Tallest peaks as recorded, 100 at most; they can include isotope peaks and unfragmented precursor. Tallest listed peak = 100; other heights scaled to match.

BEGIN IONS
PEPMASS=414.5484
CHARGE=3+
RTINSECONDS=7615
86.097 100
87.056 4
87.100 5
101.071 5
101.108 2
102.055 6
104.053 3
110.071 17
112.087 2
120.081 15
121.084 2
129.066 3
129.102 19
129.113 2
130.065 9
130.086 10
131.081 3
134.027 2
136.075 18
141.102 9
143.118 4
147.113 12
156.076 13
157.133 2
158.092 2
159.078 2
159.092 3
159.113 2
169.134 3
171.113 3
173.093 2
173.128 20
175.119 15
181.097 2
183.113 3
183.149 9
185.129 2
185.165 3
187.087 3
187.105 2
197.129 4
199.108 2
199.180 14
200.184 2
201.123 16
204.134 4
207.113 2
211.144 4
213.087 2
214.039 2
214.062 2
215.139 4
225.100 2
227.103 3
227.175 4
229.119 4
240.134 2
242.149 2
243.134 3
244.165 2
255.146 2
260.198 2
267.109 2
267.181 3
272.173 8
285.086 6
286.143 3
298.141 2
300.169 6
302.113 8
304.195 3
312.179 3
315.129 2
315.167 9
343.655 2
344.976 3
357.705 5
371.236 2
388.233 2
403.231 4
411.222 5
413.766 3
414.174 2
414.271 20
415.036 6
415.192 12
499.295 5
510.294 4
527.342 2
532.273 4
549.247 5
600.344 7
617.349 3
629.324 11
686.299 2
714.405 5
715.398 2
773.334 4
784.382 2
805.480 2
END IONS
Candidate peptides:
* LLLESHC(+58.01)AAAR, 35%
* ILLESHC(+58.01)AAAR, 35%
These differ only by I and L, which have the same mass.
Measured neutral mass: 1240.623 Da
Marked peaks (top candidate): immonium L/I 86.097 | immonium H 110.071 | y1 175.119 | a2 199.180 | y3-NH3 300.169 | immonium E 102.055 | immonium L/I 13C 87.100 | y5 549.247 | y7 773.334 | b2 227.175 | a2 13C 200.184 | immonium R-NH3 112.087 | y4 388.233 | y6++ 343.655 | immonium R 129.113 | y1-NH3 158.092 | y6 686.299

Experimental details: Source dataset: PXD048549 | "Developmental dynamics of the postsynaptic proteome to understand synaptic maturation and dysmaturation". Species in the dataset: Callithrix jacchus and Mus musculus. The proteins underwent trypsin digestion. Measured on Q Exactive HF-X (HCD).